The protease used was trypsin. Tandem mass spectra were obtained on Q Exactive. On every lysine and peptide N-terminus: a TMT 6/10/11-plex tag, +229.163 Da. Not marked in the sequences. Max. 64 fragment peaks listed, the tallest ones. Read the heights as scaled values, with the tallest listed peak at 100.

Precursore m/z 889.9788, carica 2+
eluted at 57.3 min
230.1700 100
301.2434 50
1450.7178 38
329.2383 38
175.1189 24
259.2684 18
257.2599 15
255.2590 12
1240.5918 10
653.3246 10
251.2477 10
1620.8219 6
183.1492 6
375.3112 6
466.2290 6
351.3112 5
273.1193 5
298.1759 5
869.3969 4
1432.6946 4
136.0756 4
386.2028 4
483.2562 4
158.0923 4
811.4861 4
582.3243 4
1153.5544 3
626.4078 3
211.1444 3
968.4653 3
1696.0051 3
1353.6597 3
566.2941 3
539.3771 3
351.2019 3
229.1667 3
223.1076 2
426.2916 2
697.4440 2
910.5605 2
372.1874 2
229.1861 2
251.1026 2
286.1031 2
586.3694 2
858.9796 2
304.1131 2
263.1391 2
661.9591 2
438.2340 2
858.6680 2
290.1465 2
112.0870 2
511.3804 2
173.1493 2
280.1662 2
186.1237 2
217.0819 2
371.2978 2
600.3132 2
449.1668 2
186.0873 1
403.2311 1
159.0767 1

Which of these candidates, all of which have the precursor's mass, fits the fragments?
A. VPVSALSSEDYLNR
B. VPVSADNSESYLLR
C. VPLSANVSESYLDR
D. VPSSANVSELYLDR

Candidate C: VPLSANVSESYLDR. Count the b and y ions that match: 5 for A, 5 for B, 18 for C and 8 for D.

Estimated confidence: 0.99
Fragment matches:
112.0870  imm. R-NH3
136.0756  imm. Y
158.0923  y1-NH3
159.0767  internal-SA
175.1189  y1
183.1492  internal-PL-CO
186.0873  internal-AN
211.1444  internal-PL
217.0819  internal-SE
223.1076  internal-SY-CO
230.1700  intact tag
251.1026  internal-SY
273.1193  y2-NH3
280.1662  internal-PLS-H2O
286.1031  internal-SES-H2O
290.1465  y2
298.1759  internal-PLS
301.2434  a1
304.1131  internal-SES
329.2383  b1
372.1874  internal-SANV
386.2028  y3-NH3
403.2311  y3
426.2916  b2
483.2562  internal-PLSAN
511.3804  a3
539.3771  b3
566.2941  y4
582.3243  internal-PLSANV
626.4078  b4
653.3246  y5
697.4440  b5
811.4861  b6
869.3969  y7
910.5605  b7
968.4653  y8
1153.5544  y10
1240.5918  y11
1353.6597  y12
1432.6946  y13-H2O
1450.7178  y13